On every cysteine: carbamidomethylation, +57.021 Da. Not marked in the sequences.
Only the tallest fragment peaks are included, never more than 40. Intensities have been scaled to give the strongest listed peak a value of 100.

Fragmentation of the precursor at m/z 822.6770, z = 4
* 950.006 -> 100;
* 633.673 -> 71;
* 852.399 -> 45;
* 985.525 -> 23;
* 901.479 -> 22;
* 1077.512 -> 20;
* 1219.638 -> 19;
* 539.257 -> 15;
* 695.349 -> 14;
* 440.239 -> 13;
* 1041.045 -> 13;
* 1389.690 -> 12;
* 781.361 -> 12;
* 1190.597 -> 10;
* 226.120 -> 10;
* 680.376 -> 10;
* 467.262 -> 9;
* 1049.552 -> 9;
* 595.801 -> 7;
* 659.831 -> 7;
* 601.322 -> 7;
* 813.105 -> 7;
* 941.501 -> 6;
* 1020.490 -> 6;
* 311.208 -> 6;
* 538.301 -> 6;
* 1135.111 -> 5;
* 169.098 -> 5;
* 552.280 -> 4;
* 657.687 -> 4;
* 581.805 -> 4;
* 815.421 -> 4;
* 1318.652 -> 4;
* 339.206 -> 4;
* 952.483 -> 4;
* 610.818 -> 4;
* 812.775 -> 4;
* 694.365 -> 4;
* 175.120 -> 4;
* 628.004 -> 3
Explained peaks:
y(1) +R 175.120
y(3) +QH 440.239
y(6) +FID 815.421
y(7) +H 952.483
y(10) +PGL 1219.638
y(16)++ 901.479
y(16)+++ 601.322
y(17)++ +P 950.006
y(17)+++ 633.673
y(18)++ +A 985.525
y(19)++ +Q 1049.552
y(23)+++ 812.775
b(9) 781.361
b(10) +A 852.399
b(12) +PA 1020.490
b(13) +G 1077.512
b(13)++ 539.257
b(14) +I 1190.597
b(14)++ 595.801
b(15) +Q 1318.652
b(15)++ 659.831
b(16) +A 1389.690
b(16)++ 695.349
y(17)-NH3++ 941.501
y(19)-NH3++ 1041.045
b(3)-H2O 226.120
int(AP) 169.098
int(PAGI) 339.206
int(PAGIQ) 467.262
int(PAGIQA) 538.301
int(PPQSAA) 552.280
y(23)+++ isotope 813.105
What it could be:
1) AATHQGSGAAPAGIQAPPQSAAKPGLHFIDQHR	high, 90%
PTMs: none
Formula: C143H223N47O43
Theoretical neutral mass: 3286.6708 Da
Error: +2.5 ppm
Matched intensity: 92%
Neutral mass: 3286.679 Da
Residues whose order the peaks leave open: A1-A9, P11-A12, P18-K23, P24-L26, F28-D30, Q31-H32

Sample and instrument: Sample species: Homo sapiens. Dissociation method: HCD.